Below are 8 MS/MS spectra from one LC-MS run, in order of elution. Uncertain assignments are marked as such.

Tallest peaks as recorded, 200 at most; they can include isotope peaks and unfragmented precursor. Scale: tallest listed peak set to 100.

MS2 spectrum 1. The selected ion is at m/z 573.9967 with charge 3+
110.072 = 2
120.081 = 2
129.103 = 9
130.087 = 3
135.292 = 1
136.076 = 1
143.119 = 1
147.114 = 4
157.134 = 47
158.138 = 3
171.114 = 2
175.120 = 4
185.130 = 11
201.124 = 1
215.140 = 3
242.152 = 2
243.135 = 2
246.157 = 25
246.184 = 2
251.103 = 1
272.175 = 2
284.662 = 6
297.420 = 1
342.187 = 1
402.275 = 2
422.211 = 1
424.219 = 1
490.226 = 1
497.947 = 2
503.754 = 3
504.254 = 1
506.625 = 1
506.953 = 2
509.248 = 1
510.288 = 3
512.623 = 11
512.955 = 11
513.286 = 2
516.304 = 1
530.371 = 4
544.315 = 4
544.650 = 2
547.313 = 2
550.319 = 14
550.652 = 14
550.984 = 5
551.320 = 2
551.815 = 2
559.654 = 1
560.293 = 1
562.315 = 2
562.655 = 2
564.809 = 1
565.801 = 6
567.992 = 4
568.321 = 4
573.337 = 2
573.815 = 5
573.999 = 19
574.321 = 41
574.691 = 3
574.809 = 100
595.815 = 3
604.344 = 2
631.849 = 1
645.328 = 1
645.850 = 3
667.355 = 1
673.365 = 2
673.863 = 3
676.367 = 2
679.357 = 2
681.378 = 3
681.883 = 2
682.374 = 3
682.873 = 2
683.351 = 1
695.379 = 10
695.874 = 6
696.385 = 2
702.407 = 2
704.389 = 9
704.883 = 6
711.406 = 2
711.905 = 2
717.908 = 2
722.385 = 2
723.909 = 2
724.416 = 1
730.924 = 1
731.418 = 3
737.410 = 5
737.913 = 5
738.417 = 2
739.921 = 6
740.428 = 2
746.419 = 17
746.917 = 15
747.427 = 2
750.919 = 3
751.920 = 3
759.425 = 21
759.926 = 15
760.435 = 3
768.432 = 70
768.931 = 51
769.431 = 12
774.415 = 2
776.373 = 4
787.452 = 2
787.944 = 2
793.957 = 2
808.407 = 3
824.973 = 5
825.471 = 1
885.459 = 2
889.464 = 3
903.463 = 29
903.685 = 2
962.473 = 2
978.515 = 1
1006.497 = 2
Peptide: ALGGSKPLIVTDKGVVK + a calcium ion in place of two protons (+37.947 Da) (site open)
Certainty: good, 90%
Fragment assignments: {"129.103": "y1-H2O", "130.087": "y1-NH3", "143.119": "int(LG-CO)", "147.114": "y1", "157.134": "a2", "158.138": "a2 iso1", "171.114": "int(LG)", "185.130": "b2", "201.124": "int(VT)", "242.152": "b3", "246.184": "y2", "402.275": "y4", "512.623": "y15(3+)", "512.955": "y15(3+) iso1", "513.286": "y15(3+) iso2", "530.371": "y5", "550.319": "y16(3+)", "550.652": "y16(3+) iso1", "550.984": "y16(3+) iso2", "551.320": "y16(3+) iso3", "567.992": "precursor-H2O(3+)", "568.321": "precursor-H2O(3+) iso1", "573.999": "precursor(3+)", "595.815": "b12(2+)", "679.357": "b14-H2O(2+)", "683.351": "y6", "702.407": "y13-H2O(2+)", "711.406": "y13(2+)", "711.905": "y13(2+) iso1", "730.924": "y14-H2O(2+)", "731.418": "y14-NH3(2+)", "737.913": "b15(2+)", "738.417": "b15(2+) iso1", "739.921": "y14(2+)", "740.428": "y14(2+) iso1", "759.425": "y15-H2O(2+)", "759.926": "y15-H2O(2+) iso1", "768.432": "y15(2+)", "768.931": "y15(2+) iso1", "769.431": "y15(2+) iso2", "787.452": "b16(2+)", "824.973": "y16(2+)", "825.471": "y16(2+) iso1"}

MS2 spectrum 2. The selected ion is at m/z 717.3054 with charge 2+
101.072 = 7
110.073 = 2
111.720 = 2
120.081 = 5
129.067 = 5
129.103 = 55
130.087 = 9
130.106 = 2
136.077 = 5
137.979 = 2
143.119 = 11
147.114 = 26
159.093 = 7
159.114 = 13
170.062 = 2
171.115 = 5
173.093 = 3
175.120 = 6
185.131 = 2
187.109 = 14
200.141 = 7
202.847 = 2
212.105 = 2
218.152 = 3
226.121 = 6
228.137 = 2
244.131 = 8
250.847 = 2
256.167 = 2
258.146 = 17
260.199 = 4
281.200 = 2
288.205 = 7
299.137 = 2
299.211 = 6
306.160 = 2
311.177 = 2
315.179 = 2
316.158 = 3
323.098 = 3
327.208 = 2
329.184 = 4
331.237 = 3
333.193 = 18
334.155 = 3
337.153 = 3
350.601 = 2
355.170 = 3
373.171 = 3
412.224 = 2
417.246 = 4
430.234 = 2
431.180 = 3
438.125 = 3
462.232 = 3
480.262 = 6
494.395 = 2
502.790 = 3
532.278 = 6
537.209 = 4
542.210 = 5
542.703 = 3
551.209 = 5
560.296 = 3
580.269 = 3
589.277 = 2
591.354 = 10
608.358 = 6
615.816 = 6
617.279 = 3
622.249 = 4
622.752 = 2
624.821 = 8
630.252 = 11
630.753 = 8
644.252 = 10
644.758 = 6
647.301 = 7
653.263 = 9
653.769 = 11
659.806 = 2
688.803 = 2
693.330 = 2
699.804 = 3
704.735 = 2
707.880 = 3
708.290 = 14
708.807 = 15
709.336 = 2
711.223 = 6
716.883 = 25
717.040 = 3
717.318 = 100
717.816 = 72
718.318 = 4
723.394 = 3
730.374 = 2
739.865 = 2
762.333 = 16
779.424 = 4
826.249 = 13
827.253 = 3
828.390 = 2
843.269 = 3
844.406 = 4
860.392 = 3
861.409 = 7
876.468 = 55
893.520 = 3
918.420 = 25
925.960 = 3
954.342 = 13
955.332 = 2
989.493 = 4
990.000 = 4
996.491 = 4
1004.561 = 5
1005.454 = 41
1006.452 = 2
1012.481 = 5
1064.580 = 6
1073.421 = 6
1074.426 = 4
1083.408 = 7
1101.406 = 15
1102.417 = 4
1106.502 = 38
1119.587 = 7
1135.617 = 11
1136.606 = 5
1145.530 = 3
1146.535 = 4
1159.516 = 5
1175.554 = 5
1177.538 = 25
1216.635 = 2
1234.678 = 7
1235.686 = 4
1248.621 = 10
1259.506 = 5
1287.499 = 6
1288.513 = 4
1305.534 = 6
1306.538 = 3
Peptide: GAGDDSADDKFWK with a sodium ion in place of a proton (+21.982 Da); the site is not settled
Certainty: good, 90%
Fragment assignments: {"101.072": "a2", "120.081": "imm F", "129.067": "b2", "129.103": "y1-H2O", "130.087": "y1-NH3", "130.106": "y1-H2O iso1", "147.114": "y1", "159.093": "imm W", "323.098": "b4", "333.193": "y2", "438.125": "b5", "480.262": "y3", "542.210": "b11-H2O(2+)", "542.703": "b11-NH3(2+)", "551.209": "b11(2+)", "608.358": "y4", "644.252": "b12(2+)", "644.758": "b12(2+) iso1", "653.263": "y11(2+)", "653.769": "y11(2+) iso1", "688.803": "y12(2+)", "708.290": "precursor-H2O(2+)", "711.223": "b8", "723.394": "y5", "826.249": "b9", "827.253": "b9 iso1", "954.342": "b10", "996.491": "y8", "1073.421": "a11", "1074.426": "a11 iso1", "1083.408": "b11-H2O", "1101.406": "b11", "1102.417": "b11 iso1", "1259.506": "a12", "1287.499": "b12", "1288.513": "b12 iso1", "1305.534": "y11", "1306.538": "y11 iso1"}

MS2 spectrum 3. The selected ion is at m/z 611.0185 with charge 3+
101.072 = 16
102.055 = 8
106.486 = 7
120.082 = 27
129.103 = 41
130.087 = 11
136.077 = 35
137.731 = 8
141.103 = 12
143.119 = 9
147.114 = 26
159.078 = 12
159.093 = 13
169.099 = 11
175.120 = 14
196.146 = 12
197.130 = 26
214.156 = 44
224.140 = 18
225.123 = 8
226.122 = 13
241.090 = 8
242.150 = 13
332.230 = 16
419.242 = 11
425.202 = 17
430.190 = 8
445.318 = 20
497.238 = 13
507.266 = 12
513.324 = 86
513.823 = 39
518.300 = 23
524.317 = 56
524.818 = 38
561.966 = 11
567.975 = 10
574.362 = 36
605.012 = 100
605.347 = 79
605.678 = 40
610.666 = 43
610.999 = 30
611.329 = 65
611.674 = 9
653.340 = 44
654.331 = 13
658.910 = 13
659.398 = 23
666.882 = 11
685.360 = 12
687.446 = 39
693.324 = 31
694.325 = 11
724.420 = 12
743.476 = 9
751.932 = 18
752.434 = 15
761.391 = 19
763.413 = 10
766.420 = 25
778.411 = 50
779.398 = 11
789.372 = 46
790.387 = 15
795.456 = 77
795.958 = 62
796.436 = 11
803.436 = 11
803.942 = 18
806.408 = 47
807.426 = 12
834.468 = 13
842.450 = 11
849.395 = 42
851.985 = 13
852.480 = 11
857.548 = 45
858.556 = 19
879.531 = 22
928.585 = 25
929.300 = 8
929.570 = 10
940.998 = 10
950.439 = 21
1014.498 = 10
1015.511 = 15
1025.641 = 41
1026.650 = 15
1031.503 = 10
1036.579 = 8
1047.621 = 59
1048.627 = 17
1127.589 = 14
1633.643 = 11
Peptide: QLSADVGIPAGLIELGKK with a sodium ion in place of a proton (+21.982 Da); the site is not settled
Certainty: good, 90%
Fragment assignments: {"101.072": "a1", "102.055": "imm E", "129.103": "y1-H2O", "130.087": "y1-NH3", "141.103": "int(PA-CO)", "147.114": "y1", "159.078": "int(SA)", "169.099": "int(PA)", "214.156": "a2", "224.140": "b2-H2O", "225.123": "b2-NH3", "226.122": "int(PAG)", "242.150": "b2", "332.230": "y3", "445.318": "y4", "513.324": "y10(2+)", "513.823": "y10(2+) iso1", "574.362": "y5", "605.012": "precursor-H2O(3+)", "605.347": "precursor-H2O(3+) iso1", "605.678": "precursor-H2O(3+) iso2", "687.446": "y6", "693.324": "b7", "694.325": "b7 iso1", "751.932": "y15(2+)", "752.434": "y15(2+) iso1", "778.411": "a8", "789.372": "b8-NH3", "795.456": "y16(2+)", "795.958": "y16(2+) iso1", "806.408": "b8", "834.468": "b17-NH3(2+)", "851.985": "y17(2+)", "852.480": "y17(2+) iso1", "857.548": "y8", "858.556": "y8 iso1", "928.585": "y9", "1014.498": "b11-NH3", "1025.641": "y10", "1026.650": "y10 iso1", "1031.503": "b11", "1127.589": "b12-NH3"}

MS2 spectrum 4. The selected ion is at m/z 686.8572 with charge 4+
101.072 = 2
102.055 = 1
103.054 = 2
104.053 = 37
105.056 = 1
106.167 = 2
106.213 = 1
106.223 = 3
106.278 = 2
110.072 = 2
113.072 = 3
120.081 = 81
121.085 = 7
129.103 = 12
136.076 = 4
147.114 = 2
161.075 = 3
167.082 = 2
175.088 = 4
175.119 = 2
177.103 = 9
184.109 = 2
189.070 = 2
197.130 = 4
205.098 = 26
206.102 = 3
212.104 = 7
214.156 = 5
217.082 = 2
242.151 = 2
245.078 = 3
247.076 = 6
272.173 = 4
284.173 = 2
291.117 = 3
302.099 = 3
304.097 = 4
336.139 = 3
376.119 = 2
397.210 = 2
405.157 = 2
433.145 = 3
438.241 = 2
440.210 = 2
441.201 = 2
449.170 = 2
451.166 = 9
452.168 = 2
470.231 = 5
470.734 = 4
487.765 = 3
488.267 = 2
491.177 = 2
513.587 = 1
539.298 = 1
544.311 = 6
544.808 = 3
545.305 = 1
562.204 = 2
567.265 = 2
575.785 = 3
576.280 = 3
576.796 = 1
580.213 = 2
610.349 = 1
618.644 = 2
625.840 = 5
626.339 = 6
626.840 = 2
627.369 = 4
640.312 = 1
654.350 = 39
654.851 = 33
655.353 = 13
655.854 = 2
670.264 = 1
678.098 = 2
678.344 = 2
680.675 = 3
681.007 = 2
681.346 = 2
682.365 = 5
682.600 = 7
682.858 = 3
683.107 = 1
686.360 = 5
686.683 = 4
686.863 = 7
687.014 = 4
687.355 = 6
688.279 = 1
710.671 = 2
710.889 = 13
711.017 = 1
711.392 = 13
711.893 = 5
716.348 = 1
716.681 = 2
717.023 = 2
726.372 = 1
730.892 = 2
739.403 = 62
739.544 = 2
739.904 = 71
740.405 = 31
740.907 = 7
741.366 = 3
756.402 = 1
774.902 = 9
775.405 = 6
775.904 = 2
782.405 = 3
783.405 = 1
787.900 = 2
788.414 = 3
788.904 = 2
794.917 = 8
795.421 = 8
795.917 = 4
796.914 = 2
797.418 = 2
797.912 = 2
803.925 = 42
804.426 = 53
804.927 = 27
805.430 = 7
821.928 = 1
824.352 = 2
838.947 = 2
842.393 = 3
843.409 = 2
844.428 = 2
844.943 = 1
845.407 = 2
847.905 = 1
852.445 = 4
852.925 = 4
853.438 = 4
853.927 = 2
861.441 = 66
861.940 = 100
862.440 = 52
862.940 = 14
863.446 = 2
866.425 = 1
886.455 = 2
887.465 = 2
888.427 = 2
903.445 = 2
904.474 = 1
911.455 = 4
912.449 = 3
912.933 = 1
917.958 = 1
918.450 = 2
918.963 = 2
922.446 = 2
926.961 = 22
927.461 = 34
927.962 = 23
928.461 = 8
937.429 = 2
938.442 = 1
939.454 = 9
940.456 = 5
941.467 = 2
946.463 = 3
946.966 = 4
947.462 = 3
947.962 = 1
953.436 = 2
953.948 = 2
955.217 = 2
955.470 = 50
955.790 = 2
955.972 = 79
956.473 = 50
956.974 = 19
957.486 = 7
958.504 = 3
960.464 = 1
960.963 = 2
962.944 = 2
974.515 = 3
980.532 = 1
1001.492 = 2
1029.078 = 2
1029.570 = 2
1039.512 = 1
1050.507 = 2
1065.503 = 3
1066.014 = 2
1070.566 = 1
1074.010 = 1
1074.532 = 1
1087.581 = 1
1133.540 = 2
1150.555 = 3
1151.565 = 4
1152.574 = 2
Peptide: W[+15.9949]PSDWPGLLKPALDIQETDKQYK
Certainty: speculative, 15%
Not ruled out: WPSDW[+15.9949]PGLLKPALDIQETDKQYK - speculative, 15%; WPSDWP[+15.9949]GLLKPALDIQETDKQYK - speculative, 10%; anything else - tentative, 60%
The peaks do not settle the modification site.
Fragment assignments (best match): {"101.072": "imm Q", "102.055": "imm E", "129.103": "y1-H2O", "136.076": "imm Y", "147.114": "y1", "175.088": "a1", "438.241": "y3", "576.796": "y9(2+)", "670.264": "b5-H2O", "682.365": "precursor-H2O(4+)", "682.600": "precursor-NH3(4+)", "682.858": "b12(2+)", "726.372": "y12(2+)", "730.892": "b13-NH3(2+)", "739.403": "b13(2+)", "739.904": "b13(2+) iso1", "740.405": "b13(2+) iso2", "740.907": "b13(2+) iso3", "774.902": "y13(2+)", "775.405": "y13(2+) iso1", "775.904": "y13(2+) iso2", "782.405": "y6", "783.405": "y6 iso1", "787.900": "b14-H2O(2+)", "788.414": "b14-NH3(2+)", "824.352": "b7-H2O", "838.947": "y14(2+)", "844.943": "b15-NH3(2+)", "853.438": "b15(2+)", "911.455": "y7", "937.429": "b8-H2O", "980.532": "y17(2+)", "1029.078": "y18(2+)", "1039.512": "y8", "1050.507": "b9-H2O"}

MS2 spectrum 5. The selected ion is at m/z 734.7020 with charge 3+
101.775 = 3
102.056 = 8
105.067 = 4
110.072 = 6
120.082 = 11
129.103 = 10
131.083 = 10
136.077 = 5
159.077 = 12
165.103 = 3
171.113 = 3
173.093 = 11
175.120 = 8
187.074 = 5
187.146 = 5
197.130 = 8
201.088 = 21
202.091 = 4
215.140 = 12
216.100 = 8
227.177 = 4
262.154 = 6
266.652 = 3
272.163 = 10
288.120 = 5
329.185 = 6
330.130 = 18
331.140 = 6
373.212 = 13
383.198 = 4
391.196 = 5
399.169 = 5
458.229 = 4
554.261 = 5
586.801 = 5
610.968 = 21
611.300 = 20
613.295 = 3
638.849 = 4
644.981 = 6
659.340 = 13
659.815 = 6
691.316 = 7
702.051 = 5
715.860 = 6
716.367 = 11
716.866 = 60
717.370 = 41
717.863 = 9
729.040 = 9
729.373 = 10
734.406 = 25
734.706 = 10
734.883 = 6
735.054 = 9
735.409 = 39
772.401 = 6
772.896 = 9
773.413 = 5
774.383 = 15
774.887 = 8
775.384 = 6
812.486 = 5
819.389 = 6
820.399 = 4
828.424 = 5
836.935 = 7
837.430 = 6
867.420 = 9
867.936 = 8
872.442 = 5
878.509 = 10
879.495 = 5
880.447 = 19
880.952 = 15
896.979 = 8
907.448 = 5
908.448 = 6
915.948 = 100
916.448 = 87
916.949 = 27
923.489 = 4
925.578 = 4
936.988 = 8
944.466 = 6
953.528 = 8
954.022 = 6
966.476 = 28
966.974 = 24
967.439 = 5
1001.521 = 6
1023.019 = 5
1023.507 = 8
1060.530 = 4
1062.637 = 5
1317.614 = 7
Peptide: AEEISQ[+0.9840]IIEQQIQHYESR
Certainty: good, 90%
Modifications: deamidation on Q6
Formula: C94H148N26O35
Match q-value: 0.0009
Fragment assignments: {"102.056": "imm E", "110.072": "imm H", "136.077": "imm Y", "173.093": "a2", "175.120": "y1", "201.088": "b2", "202.091": "b2 iso1", "262.154": "y2", "330.130": "b3", "391.196": "y3", "458.229": "y7-NH3(2+)", "554.261": "y4", "691.316": "y5", "715.860": "y11(2+)", "772.401": "y12(2+)", "772.896": "y12(2+) iso1", "819.389": "y6", "820.399": "y6 iso1", "828.424": "y13-NH3(2+)", "836.935": "y13(2+)", "837.430": "y13(2+) iso1", "880.447": "y14(2+)", "880.952": "y14(2+) iso1", "936.988": "y15(2+)", "1001.521": "y16(2+)", "1060.530": "y8", "1317.614": "y10"}

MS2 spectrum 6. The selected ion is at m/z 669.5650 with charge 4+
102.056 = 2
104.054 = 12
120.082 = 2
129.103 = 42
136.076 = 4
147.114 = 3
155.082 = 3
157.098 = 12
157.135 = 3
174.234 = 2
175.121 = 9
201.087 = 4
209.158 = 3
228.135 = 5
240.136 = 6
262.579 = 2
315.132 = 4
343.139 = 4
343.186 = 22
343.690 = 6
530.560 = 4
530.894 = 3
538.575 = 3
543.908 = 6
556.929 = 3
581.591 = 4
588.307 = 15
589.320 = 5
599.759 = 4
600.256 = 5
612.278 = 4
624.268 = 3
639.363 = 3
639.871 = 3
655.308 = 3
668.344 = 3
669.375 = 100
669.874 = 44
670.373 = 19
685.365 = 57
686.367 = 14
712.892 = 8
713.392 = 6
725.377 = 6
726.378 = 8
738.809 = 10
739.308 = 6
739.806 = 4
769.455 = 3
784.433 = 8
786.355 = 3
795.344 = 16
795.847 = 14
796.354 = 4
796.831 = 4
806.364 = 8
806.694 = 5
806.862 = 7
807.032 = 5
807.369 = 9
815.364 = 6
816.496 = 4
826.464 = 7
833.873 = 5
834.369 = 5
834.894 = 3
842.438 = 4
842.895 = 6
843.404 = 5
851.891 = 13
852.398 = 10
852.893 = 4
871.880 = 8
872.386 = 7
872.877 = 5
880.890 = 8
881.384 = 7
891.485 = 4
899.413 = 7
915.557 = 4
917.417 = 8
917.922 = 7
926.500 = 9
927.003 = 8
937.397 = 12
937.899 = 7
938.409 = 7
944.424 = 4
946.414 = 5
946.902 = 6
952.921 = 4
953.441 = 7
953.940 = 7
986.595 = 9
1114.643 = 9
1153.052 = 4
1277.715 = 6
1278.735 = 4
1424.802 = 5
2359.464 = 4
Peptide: EKLDDAVAMIIYDNMMVPGINER with a calcium ion in place of two protons (+37.947 Da); the site is not settled
Certainty: good, 90%
Fragment assignments: {"102.056": "a1", "104.054": "imm M", "136.076": "imm Y", "155.082": "int(PG)", "175.121": "y1", "228.135": "int(IN)", "240.136": "b2-H2O", "343.186": "y6(2+)", "343.690": "y6(2+) iso1", "588.307": "y5", "655.308": "b6-NH3", "685.365": "y6", "686.367": "y6 iso1", "738.809": "y12(2+)", "739.308": "y12(2+) iso1", "739.806": "y12(2+) iso2", "784.433": "y7", "786.355": "y13-H2O(2+)", "795.344": "y13(2+)", "795.847": "y13(2+) iso1", "796.354": "y13(2+) iso2", "806.364": "b14-H2O(2+)", "806.862": "b14-H2O(2+) iso1", "807.369": "b14-H2O(2+) iso2", "815.364": "b14(2+)", "842.438": "b8", "842.895": "y14-H2O(2+)", "843.404": "y14-H2O(2+) iso1", "851.891": "y14(2+)", "852.398": "y14(2+) iso1", "852.893": "y14(2+) iso2", "871.880": "b15-H2O(2+)", "872.386": "b15-H2O(2+) iso1", "880.890": "b15(2+)", "881.384": "b15(2+) iso1", "917.417": "y15(2+)", "917.922": "y15(2+) iso1", "937.397": "b16-H2O(2+)", "937.899": "b16-H2O(2+) iso1", "938.409": "b16-H2O(2+) iso2", "944.424": "y16-NH3(2+)", "946.414": "b16(2+)", "952.921": "y16(2+)"}

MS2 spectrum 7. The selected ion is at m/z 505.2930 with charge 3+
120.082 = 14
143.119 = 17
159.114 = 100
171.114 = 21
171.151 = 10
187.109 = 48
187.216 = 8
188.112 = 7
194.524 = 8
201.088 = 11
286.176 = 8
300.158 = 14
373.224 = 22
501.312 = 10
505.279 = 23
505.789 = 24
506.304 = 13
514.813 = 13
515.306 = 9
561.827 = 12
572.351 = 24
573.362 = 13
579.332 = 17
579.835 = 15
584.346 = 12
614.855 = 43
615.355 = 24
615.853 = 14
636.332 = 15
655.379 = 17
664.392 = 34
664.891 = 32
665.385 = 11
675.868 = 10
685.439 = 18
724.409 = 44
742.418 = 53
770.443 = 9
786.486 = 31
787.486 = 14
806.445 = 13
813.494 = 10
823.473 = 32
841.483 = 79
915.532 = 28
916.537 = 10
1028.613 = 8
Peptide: SVVAELETLAKPTR
Certainty: firm, 99%
Modifications: none
Formula: C66H116N18O22
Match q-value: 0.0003
Fragment assignments: {"143.119": "int(VA-CO)", "159.114": "a2", "171.114": "int(VA)", "187.109": "b2", "188.112": "b2 iso1", "201.088": "int(AE)", "286.176": "b3", "300.158": "int(VAE)", "373.224": "y3", "501.312": "y4", "514.813": "y9(2+)", "572.351": "y5", "579.332": "y10(2+)", "579.835": "y10(2+) iso1", "614.855": "y11(2+)", "615.355": "y11(2+) iso1", "615.853": "y11(2+) iso2", "655.379": "y12-H2O(2+)", "664.392": "y12(2+)", "664.891": "y12(2+) iso1", "685.439": "y6", "786.486": "y7", "787.486": "y7 iso1", "915.532": "y8", "916.537": "y8 iso1", "1028.613": "y9"}

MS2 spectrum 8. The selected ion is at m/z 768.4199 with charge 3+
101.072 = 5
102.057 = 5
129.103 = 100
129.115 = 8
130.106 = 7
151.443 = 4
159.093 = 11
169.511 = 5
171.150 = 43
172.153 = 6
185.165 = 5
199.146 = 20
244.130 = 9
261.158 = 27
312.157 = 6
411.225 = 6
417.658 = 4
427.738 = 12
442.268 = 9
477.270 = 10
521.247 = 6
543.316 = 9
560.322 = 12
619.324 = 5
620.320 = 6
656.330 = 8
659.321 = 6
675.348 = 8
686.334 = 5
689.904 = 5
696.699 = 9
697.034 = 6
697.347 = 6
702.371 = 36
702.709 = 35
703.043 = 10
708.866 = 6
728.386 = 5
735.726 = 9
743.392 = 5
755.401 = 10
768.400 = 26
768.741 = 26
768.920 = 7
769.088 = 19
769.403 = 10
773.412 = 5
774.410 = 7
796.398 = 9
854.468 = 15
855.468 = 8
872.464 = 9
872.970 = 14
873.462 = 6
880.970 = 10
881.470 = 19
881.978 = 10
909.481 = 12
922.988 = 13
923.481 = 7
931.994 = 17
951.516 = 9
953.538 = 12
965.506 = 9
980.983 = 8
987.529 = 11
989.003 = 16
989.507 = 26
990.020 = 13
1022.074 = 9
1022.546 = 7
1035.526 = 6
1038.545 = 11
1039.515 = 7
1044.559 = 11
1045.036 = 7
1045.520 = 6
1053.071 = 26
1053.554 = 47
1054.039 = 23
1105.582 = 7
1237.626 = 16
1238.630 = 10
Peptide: VVKDTPVDVIAQEIVDWLKN with a sodium ion in place of a proton (+21.982 Da); the site is not settled
Certainty: good, 90%
Fragment assignments: {"101.072": "imm Q", "159.093": "imm W", "171.150": "a2", "172.153": "a2 iso1", "199.146": "b2", "244.130": "y2-NH3", "261.158": "y2", "312.157": "int(PVD)", "411.225": "int(PVDV)", "427.738": "b8(2+)", "442.268": "b4", "477.270": "b9(2+)", "543.316": "b5", "560.322": "y4", "619.324": "y10(2+)", "675.348": "y5", "702.371": "y18(3+)", "702.709": "y18(3+) iso1", "703.043": "y18(3+) iso2", "708.866": "b13(2+)", "774.410": "y6", "854.468": "b8", "855.468": "b8 iso1", "872.464": "b16(2+)", "872.970": "b16(2+) iso1", "880.970": "y15(2+)", "881.470": "y15(2+) iso1", "881.978": "y15(2+) iso2", "922.988": "y16-NH3(2+)", "923.481": "y16-NH3(2+) iso1", "953.538": "b9", "965.506": "b17(2+)", "989.003": "y17(2+)", "989.507": "y17(2+) iso1", "1038.545": "y8", "1237.626": "y10", "1238.630": "y10 iso1"}

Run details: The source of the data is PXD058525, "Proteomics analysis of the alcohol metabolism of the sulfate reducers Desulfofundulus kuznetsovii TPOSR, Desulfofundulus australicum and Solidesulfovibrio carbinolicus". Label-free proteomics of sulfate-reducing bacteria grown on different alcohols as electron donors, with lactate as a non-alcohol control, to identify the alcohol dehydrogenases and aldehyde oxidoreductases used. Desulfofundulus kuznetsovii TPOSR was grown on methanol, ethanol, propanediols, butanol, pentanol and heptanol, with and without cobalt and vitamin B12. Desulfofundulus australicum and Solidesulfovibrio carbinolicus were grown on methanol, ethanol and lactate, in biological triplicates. The sample: material: cells; genotype: wild type; treatment: electron donor: methanol; dose: 20 mM; medium: sulfate basal medium with cobalt and vitamin B12; time: mid-exponential phase. Cleavage enzyme: trypsin. Acquisition: HCD on Orbitrap Exploris 480.